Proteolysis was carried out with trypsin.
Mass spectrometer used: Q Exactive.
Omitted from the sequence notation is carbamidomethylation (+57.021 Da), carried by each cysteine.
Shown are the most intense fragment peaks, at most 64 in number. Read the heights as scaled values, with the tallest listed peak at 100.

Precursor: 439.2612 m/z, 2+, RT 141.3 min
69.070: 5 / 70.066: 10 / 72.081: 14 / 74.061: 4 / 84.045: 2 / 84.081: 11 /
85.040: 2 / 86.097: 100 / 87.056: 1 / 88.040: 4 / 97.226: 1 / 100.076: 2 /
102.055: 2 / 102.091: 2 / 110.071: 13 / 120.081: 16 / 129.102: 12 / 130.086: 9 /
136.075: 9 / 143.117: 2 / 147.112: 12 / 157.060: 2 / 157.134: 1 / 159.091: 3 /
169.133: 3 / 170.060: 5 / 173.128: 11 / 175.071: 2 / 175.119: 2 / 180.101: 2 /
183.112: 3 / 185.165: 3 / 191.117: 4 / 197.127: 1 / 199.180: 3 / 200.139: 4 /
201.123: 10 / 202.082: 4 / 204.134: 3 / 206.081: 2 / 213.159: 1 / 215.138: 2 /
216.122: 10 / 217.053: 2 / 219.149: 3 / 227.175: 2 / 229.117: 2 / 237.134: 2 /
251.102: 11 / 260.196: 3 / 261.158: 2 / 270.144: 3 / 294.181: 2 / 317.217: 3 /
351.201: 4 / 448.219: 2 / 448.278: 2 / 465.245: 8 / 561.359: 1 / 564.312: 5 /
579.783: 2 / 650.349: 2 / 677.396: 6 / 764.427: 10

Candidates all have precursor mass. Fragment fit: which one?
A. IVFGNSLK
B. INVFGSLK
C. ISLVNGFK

The answer is ISLVNGFK, option C. b and y ions matched: 4 for A, 3 for B and 8 for C.

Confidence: 99%
Marked peaks:
72.081: imm V
84.081: imm K-17
86.097: imm L/I
87.056: imm N
120.081: imm F
129.102: y1-18
130.086: y1-17
147.112: y1
173.128: a2
183.112: b2-18
185.165: int. LV-28
201.123: b2
213.159: int. LV
294.181: y2
351.201: y3
448.219: y4-17
465.245: y4
564.312: y5
677.396: y6
764.427: y7